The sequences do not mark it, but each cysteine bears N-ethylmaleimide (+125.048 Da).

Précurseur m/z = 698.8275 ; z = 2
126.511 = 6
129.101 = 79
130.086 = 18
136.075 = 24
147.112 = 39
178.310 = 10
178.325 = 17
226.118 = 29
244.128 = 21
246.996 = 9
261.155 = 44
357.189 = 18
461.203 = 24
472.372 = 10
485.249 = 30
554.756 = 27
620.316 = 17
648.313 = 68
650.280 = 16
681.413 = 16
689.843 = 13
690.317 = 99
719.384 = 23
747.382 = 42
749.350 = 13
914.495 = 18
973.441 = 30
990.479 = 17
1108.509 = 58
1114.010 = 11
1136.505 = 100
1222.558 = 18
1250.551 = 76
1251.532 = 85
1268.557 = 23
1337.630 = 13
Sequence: RAEQYVN[Ammonia-loss]EYNK
Conf.: more likely than not
Precursor neutral mass: 1395.640 Da
Fragment assignments: 147.112 = y(1), 261.155 = y(2), 650.280 = y(5), 749.350 = y(6), 357.189 = b(3), 485.249 = b(4), 648.313 = b(5), 747.382 = b(6), 973.441 = b(8), 1136.505 = b(9), 1250.551 = b(10), 129.101 = y(1)-H2O, 130.086 = y(1)-NH3, 244.128 = y(2)-NH3, 620.316 = a(5), 719.384 = a(6), 1108.509 = a(9), 1222.558 = a(10), 690.317 = prec-NH3^2, 136.075 = immonium Y

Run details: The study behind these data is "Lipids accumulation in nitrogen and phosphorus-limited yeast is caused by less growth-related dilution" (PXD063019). The study covers Yarrowia lipolytica and Rhodotorula toruloides. Recorded for this sample: strain: IFO0880; material: cells; method: label-free data-dependent acquisition, Orbitrap Fusion Lumos. Proteolysis was carried out with trypsin. Dissociation method: HCD.